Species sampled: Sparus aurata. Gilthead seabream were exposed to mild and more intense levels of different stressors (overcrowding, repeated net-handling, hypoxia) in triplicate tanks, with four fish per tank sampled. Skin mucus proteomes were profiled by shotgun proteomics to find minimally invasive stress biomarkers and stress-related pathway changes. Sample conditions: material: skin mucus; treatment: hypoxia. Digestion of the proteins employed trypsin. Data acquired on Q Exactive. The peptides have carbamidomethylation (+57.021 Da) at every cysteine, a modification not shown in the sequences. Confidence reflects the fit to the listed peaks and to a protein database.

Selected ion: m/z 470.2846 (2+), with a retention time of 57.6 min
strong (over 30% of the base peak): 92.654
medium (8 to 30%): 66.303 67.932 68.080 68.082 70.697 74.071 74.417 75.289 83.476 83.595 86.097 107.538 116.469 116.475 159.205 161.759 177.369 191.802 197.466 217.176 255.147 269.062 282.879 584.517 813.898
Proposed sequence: KTAASLLVH (60%)
Assigned peaks: Imm-L/I = 86.097 | y2 = 255.147